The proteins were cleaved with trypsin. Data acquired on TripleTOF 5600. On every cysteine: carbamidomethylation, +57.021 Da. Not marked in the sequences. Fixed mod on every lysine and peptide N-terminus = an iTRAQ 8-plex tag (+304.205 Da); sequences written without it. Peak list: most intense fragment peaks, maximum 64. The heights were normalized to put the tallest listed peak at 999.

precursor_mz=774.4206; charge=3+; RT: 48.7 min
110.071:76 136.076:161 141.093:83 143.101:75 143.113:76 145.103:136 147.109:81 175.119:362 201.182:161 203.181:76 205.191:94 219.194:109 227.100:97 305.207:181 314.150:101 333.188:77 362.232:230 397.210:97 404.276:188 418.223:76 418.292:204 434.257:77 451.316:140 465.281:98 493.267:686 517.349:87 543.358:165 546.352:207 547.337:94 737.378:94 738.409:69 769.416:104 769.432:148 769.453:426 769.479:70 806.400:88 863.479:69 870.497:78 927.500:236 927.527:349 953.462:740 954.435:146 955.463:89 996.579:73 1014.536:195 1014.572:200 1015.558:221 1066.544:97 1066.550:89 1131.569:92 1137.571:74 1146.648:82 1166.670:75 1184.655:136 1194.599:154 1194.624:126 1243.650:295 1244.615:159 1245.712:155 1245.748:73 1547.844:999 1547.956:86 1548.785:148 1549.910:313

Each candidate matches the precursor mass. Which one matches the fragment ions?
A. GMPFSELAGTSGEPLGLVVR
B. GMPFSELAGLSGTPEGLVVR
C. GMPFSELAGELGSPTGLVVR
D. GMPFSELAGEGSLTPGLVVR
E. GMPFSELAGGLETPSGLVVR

B. The matched b and y ions number 9 for A, 13 for B, 9 for C, 9 for D and 9 for E.

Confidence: 99%
Matched peaks: 175.12 -> y1, 362.23 -> b1, 465.28 -> a2, 493.27 -> b2, 543.36 -> y5, 737.38 -> b4, 769.45 -> y7, 806.40 -> b5-H2O, 870.50 -> y8, 927.53 -> y9, 953.46 -> b6, 1014.57 -> y10, 1066.55 -> b7, 1137.57 -> b8, 1166.67 -> y12-H2O, 1184.66 -> y12, 1194.62 -> b9